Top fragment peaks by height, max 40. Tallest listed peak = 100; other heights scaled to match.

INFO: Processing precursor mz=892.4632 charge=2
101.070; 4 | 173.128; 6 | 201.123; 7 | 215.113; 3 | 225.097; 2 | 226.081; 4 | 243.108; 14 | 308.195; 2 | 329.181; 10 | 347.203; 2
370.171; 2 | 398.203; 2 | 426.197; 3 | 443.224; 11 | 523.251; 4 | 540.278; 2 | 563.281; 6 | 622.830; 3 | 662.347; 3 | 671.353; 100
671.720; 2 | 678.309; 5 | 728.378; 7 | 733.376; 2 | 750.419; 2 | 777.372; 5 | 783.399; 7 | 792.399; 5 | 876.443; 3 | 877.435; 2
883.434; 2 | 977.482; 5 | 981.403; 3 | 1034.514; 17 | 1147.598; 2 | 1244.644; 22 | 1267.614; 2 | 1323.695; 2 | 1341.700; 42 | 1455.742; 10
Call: TVQNPPLGTVVDSEATR [very strong, 99%]
Mods: none
Molecular formula: C75H126N22O28
Share of listed intensity explained: 94%
Bonds covered: 12 of 16
Neutral mass: 1782.912 Da
Residues the ladder does not order: T1-V2, S13-E14, A15-R17
Ion assignments: [(347.203, "y3 +ATR"), (563.281, "y5 +SE"), (678.309, "y6 +D"), (777.372, "y7 +V"), (876.443, "y8 +V"), (977.482, "y9 +T"), (1034.514, "y10 +G"), (1147.598, "y11 +L"), (1244.644, "y12 +P"), (622.830, "y12²⁺"), (1341.700, "y13 +P"), (671.353, "y13²⁺"), (1455.742, "y14 +N"), (728.378, "y14²⁺"), (792.399, "y15²⁺ +Q"), (201.123, "b2 +TV"), (329.181, "b3 +Q"), (443.224, "b4 +N"), (540.278, "b5 +P"), (750.419, "b7 +PL"), (1323.695, "y13-H2O"), (662.347, "y13-H2O²⁺"), (783.399, "y15-H2O²⁺"), (426.197, "b4-NH3"), (523.251, "b5-NH3"), (733.376, "b7-NH3"), (173.128, "a2"), (215.113, "int QN-CO"), (243.108, "int QN"), (308.195, "int PPL"), (101.070, "immonium Q")]

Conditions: Acquired with HCD fragmentation. The peptides are synthetic standards.